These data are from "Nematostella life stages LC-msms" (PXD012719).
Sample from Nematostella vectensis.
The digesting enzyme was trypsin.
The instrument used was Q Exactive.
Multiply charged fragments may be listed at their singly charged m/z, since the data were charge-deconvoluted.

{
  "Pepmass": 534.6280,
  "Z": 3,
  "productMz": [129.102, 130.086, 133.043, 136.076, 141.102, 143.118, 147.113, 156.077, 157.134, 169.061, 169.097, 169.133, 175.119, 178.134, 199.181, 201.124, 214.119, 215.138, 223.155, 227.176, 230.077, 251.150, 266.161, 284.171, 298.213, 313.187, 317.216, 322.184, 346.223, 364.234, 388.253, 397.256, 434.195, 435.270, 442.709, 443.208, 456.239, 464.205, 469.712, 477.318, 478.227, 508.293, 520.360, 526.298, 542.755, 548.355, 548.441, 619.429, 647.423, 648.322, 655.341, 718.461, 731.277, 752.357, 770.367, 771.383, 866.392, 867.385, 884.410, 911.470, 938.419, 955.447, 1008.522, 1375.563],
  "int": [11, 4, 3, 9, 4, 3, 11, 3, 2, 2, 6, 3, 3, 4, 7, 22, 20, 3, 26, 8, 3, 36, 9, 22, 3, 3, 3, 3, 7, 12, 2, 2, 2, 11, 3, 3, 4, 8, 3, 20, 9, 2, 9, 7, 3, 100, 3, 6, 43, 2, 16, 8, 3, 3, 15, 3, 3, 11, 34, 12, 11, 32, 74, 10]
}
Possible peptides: {"HILLAVANDEELHK": 0.99}
Molecular formula: C71H116N20O22; Calculated mass: 1600.8573 Da; From protein: Macro domain-containing protein (NEMVEDRAFT_v1g201589, A7RST0); Location: 82-95; Protein's organism: Nematostella vectensis; Measured neutral mass: 1600.862 Da
Explained peaks:
- 147.113: y1
- 284.171: y2
- 397.256: y3
- 526.298: y4
- 655.341: y5
- 770.367: y6
- 884.410: y7
- 442.709: y7^2+
- 955.447: y8
- 478.227: y8^2+
- 251.150: b2
- 364.234: b3
- 477.318: b4
- 548.355: b5
- 647.423: b6
- 718.461: b7
- 129.102: y1-H2O
- 130.086: y1-NH3
- 266.161: y2-H2O
- 752.357: y6-H2O
- 866.392: y7-H2O
- 867.385: y7-NH3
- 434.195: y7-NH3^2+
- 938.419: y8-NH3
- 469.712: y8-NH3^2+
- 346.223: b3-H2O
- 223.155: a2
- 520.360: a5
- 619.429: a6
- 199.181: int(IL-CO)
- 227.176: int(IL)
- 230.077: int(ND)
- 298.213: int(LLA)
- 443.208: y7^2+ M+1